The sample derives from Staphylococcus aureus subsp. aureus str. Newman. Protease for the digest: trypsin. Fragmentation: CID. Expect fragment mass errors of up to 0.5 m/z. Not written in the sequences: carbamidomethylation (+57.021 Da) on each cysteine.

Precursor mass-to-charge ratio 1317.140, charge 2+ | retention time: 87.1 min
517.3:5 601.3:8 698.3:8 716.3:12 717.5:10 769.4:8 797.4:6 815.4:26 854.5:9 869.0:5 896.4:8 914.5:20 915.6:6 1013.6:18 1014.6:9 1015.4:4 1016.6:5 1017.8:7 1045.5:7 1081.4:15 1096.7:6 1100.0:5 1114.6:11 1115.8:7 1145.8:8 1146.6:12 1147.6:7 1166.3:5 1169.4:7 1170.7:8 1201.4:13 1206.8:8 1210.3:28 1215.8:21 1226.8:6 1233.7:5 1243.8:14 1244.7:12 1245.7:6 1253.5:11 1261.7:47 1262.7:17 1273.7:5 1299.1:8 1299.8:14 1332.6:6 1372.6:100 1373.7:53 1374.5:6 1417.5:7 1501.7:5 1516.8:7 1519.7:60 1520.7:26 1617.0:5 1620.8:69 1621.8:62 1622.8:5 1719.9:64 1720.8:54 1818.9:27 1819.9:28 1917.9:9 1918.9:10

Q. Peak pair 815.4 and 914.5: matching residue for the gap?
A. Gap 99.1: valine (V), residue mass 99.1.

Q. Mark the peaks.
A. y5+ at 517.3, y8+ at 854.5, y10+ at 1146.6, y12+ at 1372.6, y13+ at 1519.7, y14+ at 1620.8, y15+ at 1719.9, y16+ at 1818.9, y17+ at 1917.9, y19++ at 1081.4, y20++ at 1145.8, y21++ at 1210.3, b5+ at 601.3, b6+ at 716.3, b7+ at 815.4, b8+ at 914.5, b9+ at 1013.6, b10+ at 1114.6, b11+ at 1261.7, b21++ at 1215.8, y13-H2O+ at 1501.7, b6-H2O+ at 698.3, b7-H2O+ at 797.4, b8-H2O+ at 896.4, b10-H2O+ at 1096.7, a11+ at 1233.7, b8+ isotope at 915.6, b9+ isotope at 1014.6, b10+ isotope at 1115.8, y10+ isotope at 1147.6, b11+ isotope at 1262.7, y12+ isotope at 1373.7, y13+ isotope at 1520.7, y14+ isotope at 1621.8, y15+ isotope at 1720.8, y16+ isotope at 1819.9, y17+ isotope at 1918.9

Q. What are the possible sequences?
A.
* VDEEKDVVVTFPEEYHAEELAGK (0.99)

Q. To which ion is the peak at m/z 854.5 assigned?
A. Peak m/z 854.5 -> y8+: the last 8 residues (HAEELAGK), charge 1+.